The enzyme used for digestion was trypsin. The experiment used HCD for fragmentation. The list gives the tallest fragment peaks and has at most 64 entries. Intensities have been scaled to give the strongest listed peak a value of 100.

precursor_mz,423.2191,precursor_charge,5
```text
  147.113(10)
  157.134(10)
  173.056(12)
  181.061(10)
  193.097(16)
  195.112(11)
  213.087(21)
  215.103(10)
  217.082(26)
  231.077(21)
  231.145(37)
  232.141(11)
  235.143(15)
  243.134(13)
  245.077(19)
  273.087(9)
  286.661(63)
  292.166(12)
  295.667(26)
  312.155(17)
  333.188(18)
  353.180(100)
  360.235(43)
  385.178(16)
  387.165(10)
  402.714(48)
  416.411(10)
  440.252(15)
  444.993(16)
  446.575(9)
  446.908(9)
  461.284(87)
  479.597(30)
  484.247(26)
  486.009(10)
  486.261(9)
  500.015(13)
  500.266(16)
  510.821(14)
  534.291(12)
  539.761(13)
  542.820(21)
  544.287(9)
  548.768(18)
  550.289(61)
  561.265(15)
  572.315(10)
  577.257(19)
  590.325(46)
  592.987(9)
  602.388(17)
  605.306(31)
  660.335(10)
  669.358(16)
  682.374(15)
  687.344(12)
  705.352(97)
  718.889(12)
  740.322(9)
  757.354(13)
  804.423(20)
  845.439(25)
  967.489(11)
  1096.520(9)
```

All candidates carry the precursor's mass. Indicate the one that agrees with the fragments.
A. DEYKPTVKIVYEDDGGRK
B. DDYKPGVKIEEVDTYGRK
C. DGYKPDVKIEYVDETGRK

(C)
Matching the b and y ions to the spectrum gives 3 for A, 12 for B and 23 for C.

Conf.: near certain
Identified fragments: 147.113 -> y(1) | 173.056 -> b(2) | 213.087 -> int PD | 215.103 -> int DV | 217.082 -> int DE-CO | 231.145 -> y(4)++ | 243.134 -> int IE | 245.077 -> int DE | 286.661 -> y(5)-H2O++ | 292.166 -> int YK | 295.667 -> y(5)++ | 312.155 -> int PDV | 353.180 -> y(6)++ | 360.235 -> y(3) | 402.714 -> y(7)++ | 440.252 -> int KPDV | 446.575 -> y(11)+++ | 446.908 -> y(11)+++ isotope | 461.284 -> y(4) | 479.597 -> y(12)+++ | 484.247 -> y(8)++ | 500.266 -> b(9)-NH3++ | 534.291 -> int KIEY | 539.761 -> y(9)-H2O++ | 548.768 -> y(9)++ | 550.289 -> y(14)+++ | 561.265 -> b(5) | 572.315 -> y(5)-H2O | 590.325 -> y(5) | 592.987 -> y(15)+++ | 605.306 -> y(10)++ | 669.358 -> y(11)++ | 682.374 -> int PDVKIE | 687.344 -> y(6)-H2O | 705.352 -> y(6) | 718.889 -> y(12)++ | 757.354 -> b(7)-H2O | 804.423 -> y(7) | 967.489 -> y(8) | 1096.520 -> y(9)